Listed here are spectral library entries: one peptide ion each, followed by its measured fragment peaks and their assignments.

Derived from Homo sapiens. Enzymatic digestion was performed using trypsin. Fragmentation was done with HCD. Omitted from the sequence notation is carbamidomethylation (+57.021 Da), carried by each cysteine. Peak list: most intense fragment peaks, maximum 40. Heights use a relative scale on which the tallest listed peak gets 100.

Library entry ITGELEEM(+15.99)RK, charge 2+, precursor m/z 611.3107
129.102 [28%] y1-18;
142.123 [26%];
147.113 [14%] y1;
159.076 [21%] internal TG;
175.119 [17%];
187.071 [14%] internal GE;
187.144 [63%] a2;
215.139 [43%] b2;
221.093 [20%];
226.155 [19%];
244.166 [87%] a3;
254.150 [27%] b3-18;
288.120 [31%] internal TGE;
327.203 [21%];
352.199 [17%];
355.071 [20%];
356.071 [24%];
368.127 [20%];
401.203 [17%] b4;
411.213 [16%] y6^2;
436.230 [19%];
436.256 [15%];
437.233 [24%];
450.249 [19%] y3;
472.247 [12%] y8-64^2;
504.245 [39%] y8^2;
522.770 [26%] y9-64^2;
547.289 [94%];
554.769 [52%] y9^2;
579.289 [14%] y4;
583.282 [16%];
644.337 [42%] y5-64;
708.334 [35%] y5;
757.421 [38%] y6-64;
815.389 [14%];
821.420 [33%] y6;
943.486 [100%] y8-64;
1007.484 [56%] y8;
1044.532 [41%] y9-64;
1108.531 [33%] y9
Match probability: 0.99

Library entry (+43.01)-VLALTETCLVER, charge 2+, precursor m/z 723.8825
185.128 [5%] internal LA;
215.139 [4%] internal LT;
227.193 [21%];
251.168 [4%];
254.182 [4%];
255.187 [52%];
256.165 [68%] b2;
301.113 [6%];
304.160 [10%] y2;
326.261 [4%];
327.202 [66%] b3;
354.255 [39%];
403.229 [6%] y3;
440.284 [10%] b4;
472.325 [7%];
499.286 [9%] y4-17;
516.314 [5%] y4;
523.323 [6%] b5-18;
532.269 [4%];
547.812 [89%];
587.289 [4%];
676.344 [12%] y5;
769.458 [5%];
777.389 [27%] y6;
787.429 [5%];
852.532 [5%];
900.509 [4%];
906.431 [26%] y7;
920.469 [5%];
989.466 [5%] y8-18;
997.565 [20%];
1007.479 [67%] y8;
1094.616 [100%];
1102.553 [6%] y9-18;
1120.563 [33%] y9;
1173.593 [4%] y10-18;
1191.599 [18%] y10;
1193.682 [13%];
1304.683 [6%] y11;
1340.753 [38%]
Match probability: 0.99

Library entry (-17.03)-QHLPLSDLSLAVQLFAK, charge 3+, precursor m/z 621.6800
120.081 [48%] imm. F;
129.102 [33%] y1-18;
130.086 [21%] y1-17;
136.076 [26%];
143.118 [16%];
147.113 [35%] y1;
173.129 [26%];
175.119 [27%];
183.149 [24%] internal LP-28;
201.123 [21%] y2-17;
211.145 [15%] internal LP;
218.150 [21%] y2;
219.174 [56%];
228.134 [21%] internal VQ;
242.150 [14%] internal QL;
249.098 [59%] b2;
299.171 [23%] internal AVQ;
341.217 [17%] internal VQL;
362.182 [60%] b3;
365.219 [41%] y3;
393.221 [18%];
413.204 [43%] internal PLSD;
459.233 [17%] b4;
544.317 [15%];
559.316 [16%];
572.318 [38%] b5;
577.308 [21%];
589.338 [16%] y5-17;
595.311 [16%];
606.360 [38%] y5;
613.318 [19%] internal PLSDLS;
641.340 [14%] b6-18;
705.430 [54%] y6;
774.376 [83%] b7;
776.465 [100%] y7;
887.454 [22%] b8;
889.547 [19%] y8;
956.480 [61%] b9-18;
974.500 [20%] b9;
976.582 [18%] y9
Match probability: 0.99